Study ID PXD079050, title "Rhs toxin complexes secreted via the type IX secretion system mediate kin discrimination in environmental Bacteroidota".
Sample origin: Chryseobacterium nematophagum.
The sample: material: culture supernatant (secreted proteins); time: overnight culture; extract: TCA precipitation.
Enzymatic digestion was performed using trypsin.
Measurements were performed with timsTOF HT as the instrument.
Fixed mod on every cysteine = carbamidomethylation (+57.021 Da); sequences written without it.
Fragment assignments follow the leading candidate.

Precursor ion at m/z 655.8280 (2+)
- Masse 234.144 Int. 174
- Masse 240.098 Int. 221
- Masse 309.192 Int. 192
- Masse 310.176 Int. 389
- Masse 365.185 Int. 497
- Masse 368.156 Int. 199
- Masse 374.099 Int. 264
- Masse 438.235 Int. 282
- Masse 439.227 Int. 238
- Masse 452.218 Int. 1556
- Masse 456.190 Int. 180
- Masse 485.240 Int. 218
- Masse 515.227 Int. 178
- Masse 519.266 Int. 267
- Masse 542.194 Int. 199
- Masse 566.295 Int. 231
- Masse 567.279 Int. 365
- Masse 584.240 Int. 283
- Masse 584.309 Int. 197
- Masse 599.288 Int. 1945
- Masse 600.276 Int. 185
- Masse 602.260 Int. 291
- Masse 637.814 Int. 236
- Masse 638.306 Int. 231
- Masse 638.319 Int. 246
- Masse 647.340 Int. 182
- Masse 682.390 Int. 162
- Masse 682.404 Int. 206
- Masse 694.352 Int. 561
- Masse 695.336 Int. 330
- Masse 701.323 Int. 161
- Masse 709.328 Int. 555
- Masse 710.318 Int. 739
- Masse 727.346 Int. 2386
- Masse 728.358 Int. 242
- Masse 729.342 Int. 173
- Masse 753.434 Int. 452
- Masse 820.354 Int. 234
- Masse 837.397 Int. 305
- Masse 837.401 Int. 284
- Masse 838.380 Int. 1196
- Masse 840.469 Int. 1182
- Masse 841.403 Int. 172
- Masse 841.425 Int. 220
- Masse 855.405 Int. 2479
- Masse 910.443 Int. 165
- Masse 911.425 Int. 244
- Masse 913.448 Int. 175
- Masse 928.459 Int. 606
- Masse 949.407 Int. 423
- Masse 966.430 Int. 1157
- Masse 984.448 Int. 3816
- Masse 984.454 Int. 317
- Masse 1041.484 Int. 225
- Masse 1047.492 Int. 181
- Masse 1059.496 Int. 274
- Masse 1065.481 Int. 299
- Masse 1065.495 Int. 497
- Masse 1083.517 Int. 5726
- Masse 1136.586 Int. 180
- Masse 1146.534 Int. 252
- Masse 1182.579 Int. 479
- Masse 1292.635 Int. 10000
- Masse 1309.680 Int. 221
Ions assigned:
1083.517  y9
984.448  y8
855.405  y7
727.346  y6
599.288  y5
452.218  y4
838.380  y7-NH3
966.430  y8-H2O
710.318  y6-NH3
928.459  b8-H2O
694.352  b6-H2O
365.185  y3
1182.579  y10
310.176  b3-NH3
567.279  b5-NH3
695.336  b6-NH3
837.397  y7-H2O
438.235  b4-H2O
1059.496  b9-H2O
1146.534  b10-H2O
566.295  b5-H2O
841.425  b7-H2O
485.240  internal VEQQ
584.309  b5
309.192  b3-H2O
234.144  y2
Top hit: QVVEQQFSMSK
Match confidence: near certain, 99%
Modifications: none
Calculated monoisotopic mass: 1309.6336 Da
Error: +6.0 ppm
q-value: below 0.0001
Neutral mass: 1309.641 Da
Order not fixed by the main ion series: S10-K11